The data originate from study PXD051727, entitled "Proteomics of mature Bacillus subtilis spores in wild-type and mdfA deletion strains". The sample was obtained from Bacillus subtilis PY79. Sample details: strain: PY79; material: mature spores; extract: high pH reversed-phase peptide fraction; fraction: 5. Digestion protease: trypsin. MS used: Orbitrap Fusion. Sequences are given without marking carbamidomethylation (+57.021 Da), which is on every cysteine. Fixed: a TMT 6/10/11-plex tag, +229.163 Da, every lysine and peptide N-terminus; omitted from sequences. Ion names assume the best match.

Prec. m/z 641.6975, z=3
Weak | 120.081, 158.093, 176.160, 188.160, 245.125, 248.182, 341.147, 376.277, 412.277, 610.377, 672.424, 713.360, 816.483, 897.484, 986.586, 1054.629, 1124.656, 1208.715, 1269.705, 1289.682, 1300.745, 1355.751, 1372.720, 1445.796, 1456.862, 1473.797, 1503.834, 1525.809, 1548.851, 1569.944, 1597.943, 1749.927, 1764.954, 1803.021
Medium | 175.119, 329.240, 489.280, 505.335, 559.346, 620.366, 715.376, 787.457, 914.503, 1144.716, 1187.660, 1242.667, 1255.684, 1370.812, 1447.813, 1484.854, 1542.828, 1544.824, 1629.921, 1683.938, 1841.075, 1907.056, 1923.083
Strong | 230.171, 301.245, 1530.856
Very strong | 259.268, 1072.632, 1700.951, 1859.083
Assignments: 175.119 y1, 489.280 y4, 715.376 y6, 1072.632 y7, 1187.660 y8, 1300.745 y9, 1447.813 y10, 329.240 b1, 1208.715 b6, 1548.851 b9, 158.093 y1-NH3, 245.125 y2-NH3, 1054.629 y7-H2O, 412.277 b2-CH4SO, 559.346 b3-CH4SO, 787.457 b5-CH4SO, 1144.716 b6-CH4SO, 1370.812 b8-CH4SO, 1484.854 b9-CH4SO, 1530.856 b9-H2O, 1597.943 b10-CH4SO, 301.245 a1, 620.366 parent-CH4SO 3+, 1923.083 parent, 341.147 PEN internal, 120.081 immonium F, 230.171 tag ion
Likeliest peptide: VM(ox)FIDKPENLSR, 99%
Mods: oxidation on M2 | Elemental formula: C80[13C]8H145N19[15N]2O24S | Monoisotopic mass: 1922.0701 Da | Precursor error: +0.3 ppm | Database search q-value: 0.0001 | Taxon: Bacillus subtilis | Residues the ladder does not order: P7-E8, L10-S11